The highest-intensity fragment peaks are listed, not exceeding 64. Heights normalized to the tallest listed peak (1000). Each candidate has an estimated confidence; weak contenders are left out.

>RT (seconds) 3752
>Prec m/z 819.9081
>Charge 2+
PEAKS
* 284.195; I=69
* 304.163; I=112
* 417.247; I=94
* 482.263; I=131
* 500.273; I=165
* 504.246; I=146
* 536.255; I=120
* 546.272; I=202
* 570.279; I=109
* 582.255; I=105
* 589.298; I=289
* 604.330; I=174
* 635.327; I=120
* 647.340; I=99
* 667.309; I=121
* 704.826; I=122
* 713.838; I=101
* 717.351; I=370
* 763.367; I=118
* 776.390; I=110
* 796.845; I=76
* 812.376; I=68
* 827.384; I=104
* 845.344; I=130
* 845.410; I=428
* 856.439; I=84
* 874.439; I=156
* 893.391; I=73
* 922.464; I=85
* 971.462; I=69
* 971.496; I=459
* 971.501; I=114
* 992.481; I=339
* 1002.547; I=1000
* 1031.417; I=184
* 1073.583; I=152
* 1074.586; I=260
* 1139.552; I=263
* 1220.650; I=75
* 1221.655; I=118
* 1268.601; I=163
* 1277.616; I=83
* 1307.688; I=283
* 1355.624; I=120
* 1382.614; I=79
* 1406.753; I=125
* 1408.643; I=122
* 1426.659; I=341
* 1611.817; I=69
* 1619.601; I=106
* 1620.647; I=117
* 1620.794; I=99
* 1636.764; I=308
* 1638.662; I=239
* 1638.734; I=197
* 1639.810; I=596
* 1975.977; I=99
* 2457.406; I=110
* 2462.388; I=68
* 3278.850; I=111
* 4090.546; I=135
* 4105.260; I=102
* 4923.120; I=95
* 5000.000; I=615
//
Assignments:
304.163 → y2
417.247 → y3
589.298 → y5
717.351 → y6
845.410 → y7
992.481 → y8
1139.552 → y9
570.279 → y9++
1268.601 → y10
1355.624 → y11
1426.659 → y12
713.838 → y12++
763.367 → y13++
284.195 → b3
500.273 → b5
647.340 → b6
922.464 → b8
1408.643 → y12-H2O
704.826 → y12-H2O++
482.263 → b5-H2O
776.390 → b7-H2O
Top candidate: LVASEFFQQGDIER
Assignment confidence: 0.99
Mods: none; Molecular formula: C73H111N19O24; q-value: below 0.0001; Order not fixed by the main ion series: G10-D11, E13-R14

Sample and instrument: The sample is from Adineta vaga. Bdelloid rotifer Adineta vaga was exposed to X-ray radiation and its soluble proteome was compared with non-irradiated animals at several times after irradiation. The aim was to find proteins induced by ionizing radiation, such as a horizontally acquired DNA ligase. The sample: material: whole animal soluble protein extract. Protein cleavage by trypsin. The peptides were measured on timsTOF Pro.